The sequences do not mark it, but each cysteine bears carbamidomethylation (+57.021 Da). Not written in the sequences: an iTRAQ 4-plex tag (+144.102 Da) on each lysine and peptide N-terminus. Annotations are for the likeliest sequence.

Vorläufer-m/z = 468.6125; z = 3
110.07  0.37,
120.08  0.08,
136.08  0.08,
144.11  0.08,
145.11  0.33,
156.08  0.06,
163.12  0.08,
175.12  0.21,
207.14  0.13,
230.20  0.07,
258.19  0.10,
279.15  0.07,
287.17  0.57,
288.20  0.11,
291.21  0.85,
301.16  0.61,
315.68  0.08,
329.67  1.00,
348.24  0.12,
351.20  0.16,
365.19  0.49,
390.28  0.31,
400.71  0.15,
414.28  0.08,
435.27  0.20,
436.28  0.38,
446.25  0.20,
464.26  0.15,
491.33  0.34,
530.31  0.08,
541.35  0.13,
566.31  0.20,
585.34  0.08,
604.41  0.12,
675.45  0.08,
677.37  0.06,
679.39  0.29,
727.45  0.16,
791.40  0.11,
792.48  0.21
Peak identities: [(291.21, "y1 +K"), (390.28, "y2 +V"), (491.33, "y3 +T"), (604.41, "y4 +L"), (675.45, "y5 +A"), (464.26, "b3 +FAT"), (301.16, "b4²⁺ +H"), (329.67, "b5²⁺ +G"), (365.19, "b6²⁺ +A"), (400.71, "b7²⁺ +A"), (446.25, "b3-H2O"), (110.07, "H immonium"), (120.08, "F immonium"), (145.11, "intact tag")]
Likeliest peptide: FATHGAALTVK
ID confidence: 0.99
Modified residues: only the fixed ones
Backbone bonds with an ion: 8 of 10
Source protein: Paraspeckle component 1 (Pspc1, Q8R326)
Protein's organism: Mus musculus
Observed mass: 1402.816 Da

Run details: Species: Mus musculus. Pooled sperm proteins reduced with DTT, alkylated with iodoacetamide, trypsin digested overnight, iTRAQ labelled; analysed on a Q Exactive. Conditions of this sample: material: sperm; itraq mix: Cmtm4 knockout and wild type. Digest: trypsin. Instrument for these spectra: Q Exactive.